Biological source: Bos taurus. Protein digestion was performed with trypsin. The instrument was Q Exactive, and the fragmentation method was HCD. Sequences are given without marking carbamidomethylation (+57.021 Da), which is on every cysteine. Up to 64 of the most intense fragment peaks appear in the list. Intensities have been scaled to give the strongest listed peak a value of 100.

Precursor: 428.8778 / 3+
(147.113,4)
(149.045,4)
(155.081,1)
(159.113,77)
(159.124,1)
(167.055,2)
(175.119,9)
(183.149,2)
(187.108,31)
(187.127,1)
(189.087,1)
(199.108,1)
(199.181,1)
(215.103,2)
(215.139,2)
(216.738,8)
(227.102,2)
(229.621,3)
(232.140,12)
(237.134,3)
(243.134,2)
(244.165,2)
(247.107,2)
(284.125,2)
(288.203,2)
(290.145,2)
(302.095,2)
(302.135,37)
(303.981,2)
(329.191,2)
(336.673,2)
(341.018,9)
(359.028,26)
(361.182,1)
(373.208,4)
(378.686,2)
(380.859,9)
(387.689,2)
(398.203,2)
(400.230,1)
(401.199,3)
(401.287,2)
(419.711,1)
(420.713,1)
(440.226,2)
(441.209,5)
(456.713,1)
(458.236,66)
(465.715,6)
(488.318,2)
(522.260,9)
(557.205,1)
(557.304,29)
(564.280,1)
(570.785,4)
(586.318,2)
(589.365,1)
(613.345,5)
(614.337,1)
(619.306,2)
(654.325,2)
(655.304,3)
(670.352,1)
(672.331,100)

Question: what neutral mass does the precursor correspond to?
Subtract 1.00728 from the m/z and multiply the result by 3: 1283.612 Da.

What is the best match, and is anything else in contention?
- SGPLEEPERDR [99%]

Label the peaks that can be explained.
672.331,y5
380.859,y9(3+)
175.119,y1
522.260,y8(2+)
465.715,y7(2+)
570.785,y9(2+)
401.199,y6(2+)
655.304,y5-NH3
290.145,y2
336.673,y5(2+)
654.325,y5-H2O
456.713,y7-H2O(2+)
Another precursor seems to contribute: SVDVPEGR (2+), giving b2 187.108, y2 232.140, b3 302.135, y3 361.182, y4 458.236, y5 557.304